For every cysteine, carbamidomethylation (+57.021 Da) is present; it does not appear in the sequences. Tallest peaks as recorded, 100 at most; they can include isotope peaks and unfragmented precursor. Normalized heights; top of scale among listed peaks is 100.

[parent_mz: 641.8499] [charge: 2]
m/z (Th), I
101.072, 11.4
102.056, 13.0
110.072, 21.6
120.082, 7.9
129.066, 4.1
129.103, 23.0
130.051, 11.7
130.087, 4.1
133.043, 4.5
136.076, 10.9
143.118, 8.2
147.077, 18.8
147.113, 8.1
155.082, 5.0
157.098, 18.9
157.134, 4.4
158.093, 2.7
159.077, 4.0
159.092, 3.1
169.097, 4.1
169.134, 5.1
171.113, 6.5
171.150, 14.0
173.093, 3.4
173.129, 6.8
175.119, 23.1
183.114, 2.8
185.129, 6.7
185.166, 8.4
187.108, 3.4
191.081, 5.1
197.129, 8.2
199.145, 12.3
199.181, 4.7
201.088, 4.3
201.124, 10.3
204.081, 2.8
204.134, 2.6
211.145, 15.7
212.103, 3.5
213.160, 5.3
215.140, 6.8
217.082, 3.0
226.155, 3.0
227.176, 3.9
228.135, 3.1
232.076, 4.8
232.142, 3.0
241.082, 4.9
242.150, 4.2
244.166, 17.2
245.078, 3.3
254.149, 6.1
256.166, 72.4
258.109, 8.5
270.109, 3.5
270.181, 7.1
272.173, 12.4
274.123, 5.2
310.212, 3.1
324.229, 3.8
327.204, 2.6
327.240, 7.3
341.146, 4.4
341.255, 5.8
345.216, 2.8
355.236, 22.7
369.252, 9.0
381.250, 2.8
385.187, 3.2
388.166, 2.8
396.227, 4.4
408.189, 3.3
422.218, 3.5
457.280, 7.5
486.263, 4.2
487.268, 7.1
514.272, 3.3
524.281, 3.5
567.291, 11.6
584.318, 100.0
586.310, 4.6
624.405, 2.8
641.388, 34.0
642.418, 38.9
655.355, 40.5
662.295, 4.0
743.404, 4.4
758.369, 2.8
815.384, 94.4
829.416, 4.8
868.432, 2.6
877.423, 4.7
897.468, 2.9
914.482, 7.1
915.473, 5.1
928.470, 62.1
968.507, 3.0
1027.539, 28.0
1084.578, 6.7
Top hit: GVVVLCAPPGTGR
Reliability: confident
Modified residues: only the fixed ones; Chemical formula: C55H95N17O16S; Precursor mass error: -0.9 ppm; Matched intensity: 54%; Bond coverage: 9 of 12; Protein match: Uncharacterized protein (SRIMR7_21585, A0ABY3Z4Q3); Residues: 233-245; Species: Streptomyces rimosus; Measured neutral mass: 1281.685 Da; Residues whose order the peaks leave open: G1-V2, P9-T11
Peak labels: 129.103 -> a2 | 133.043 -> imm. C(cam) | 155.082 -> int. PG | 157.098 -> b2 | 158.093 -> y1-NH3 | 159.077 -> int. GT | 169.097 -> int. AP | 171.150 -> int. VV-CO | 175.119 -> y1 | 185.166 -> int. VL-CO | 199.145 -> int. VV | 204.081 -> int. CA-CO | 213.160 -> int. VL | 232.076 -> int. CA | 232.142 -> y2 | 256.166 -> b3 | 274.123 -> int. LC | 327.240 -> a4 | 355.236 -> b4 | 487.268 -> y5 | 514.272 -> y10 2+ | 567.291 -> y6-NH3 | 584.318 -> y6 | 655.355 -> y7 | 815.384 -> y8 | 928.470 -> y9 | 1027.539 -> y10

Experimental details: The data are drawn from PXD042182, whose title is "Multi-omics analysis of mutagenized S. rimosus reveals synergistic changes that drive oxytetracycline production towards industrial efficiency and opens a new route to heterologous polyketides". The specimen is from Streptomyces rimosus subsp. rimosus. Recorded for this sample: material: cells. Digestion of the proteins employed trypsin. Acquisition instrument: Q Exactive HF. These are deconvoluted peaks, so an ion of higher charge, the precursor included, can appear at its 1+ m/z.